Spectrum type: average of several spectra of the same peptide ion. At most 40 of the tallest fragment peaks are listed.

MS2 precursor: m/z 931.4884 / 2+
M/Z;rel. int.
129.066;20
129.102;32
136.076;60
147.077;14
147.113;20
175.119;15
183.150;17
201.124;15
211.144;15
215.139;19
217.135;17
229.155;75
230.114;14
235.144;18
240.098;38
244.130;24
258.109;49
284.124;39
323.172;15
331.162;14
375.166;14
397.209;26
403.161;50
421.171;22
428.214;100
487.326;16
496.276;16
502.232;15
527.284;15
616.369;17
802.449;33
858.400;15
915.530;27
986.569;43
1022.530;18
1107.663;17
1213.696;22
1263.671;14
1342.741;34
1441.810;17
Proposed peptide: EQYVENLALWENIIK 0.99
PTMs: none
Molecular formula: C86H132N20O26
Calculated mass: 1860.9622 Da
Bonds covered: 10 of 14
Fragment annotation:
ion	m/z
y1-H2O	129.10
Y immonium	136.08
y1	147.11
a2	230.11
b2-H2O	240.10
b2	258.11
b3-H2O	403.16
b3	421.17
int ENLA	428.21
y4	487.33
b4-H2O	502.23
y5	616.37
y6	802.45
b7-H2O	858.40
y7	915.53
y8	986.57
y10	1213.70
y11	1342.74
y12	1441.81

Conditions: The origin of the sample is Escherichia coli. Dissociation method: HCD.